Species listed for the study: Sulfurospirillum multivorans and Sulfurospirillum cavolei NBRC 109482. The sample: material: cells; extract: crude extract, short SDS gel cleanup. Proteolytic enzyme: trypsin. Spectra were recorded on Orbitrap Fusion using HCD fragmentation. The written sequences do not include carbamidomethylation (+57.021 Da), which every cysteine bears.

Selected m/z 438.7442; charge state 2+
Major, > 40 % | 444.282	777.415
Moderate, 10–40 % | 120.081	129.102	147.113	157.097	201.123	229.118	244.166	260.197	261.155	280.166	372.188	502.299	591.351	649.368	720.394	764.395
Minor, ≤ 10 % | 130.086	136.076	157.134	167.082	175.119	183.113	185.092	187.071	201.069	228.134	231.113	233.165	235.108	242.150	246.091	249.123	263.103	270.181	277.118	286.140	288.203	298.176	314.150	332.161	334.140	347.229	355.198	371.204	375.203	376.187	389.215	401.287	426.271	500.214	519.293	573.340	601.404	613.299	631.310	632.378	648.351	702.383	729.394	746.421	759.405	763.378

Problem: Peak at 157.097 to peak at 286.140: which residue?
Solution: The gap comes to 129.043. The residue that fits is glutamate (E), residue mass 129.043.

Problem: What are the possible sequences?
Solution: VGEFPSIK (confidence 0.90) or VGEFPSLK (confidence 0.05)
These differ only by I and L, which have the same mass.

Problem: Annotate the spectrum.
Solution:
777.415	y7
444.282	y4
591.351	y5
129.102	a2
157.097	b2
201.123	int SI
147.113	y1
720.394	y6
260.197	y2
120.081	imm F
280.166	int PSI-H2O
389.215	y7^2
286.140	b3
334.140	int GEF
347.229	y3
183.113	int SI-H2O
426.271	y4-H2O
185.092	int PS
130.086	y1-NH3
298.176	int PSI
187.071	int GE
167.082	int PS-H2O
759.405	y7-H2O
573.340	y5-H2O
702.383	y6-H2O
314.150	int FPS-H2O
249.123	int EF-CO
332.161	int FPS
277.118	int EF

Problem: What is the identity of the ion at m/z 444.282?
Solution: The peak at m/z 444.282 belongs to y4, i.e. the last 4 residues (PSIK), charge 1+.

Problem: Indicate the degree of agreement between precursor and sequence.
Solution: The calculated m/z equals 438.7449; accordingly, the error equals -1.6 ppm.

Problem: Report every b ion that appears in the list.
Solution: b2 and b3.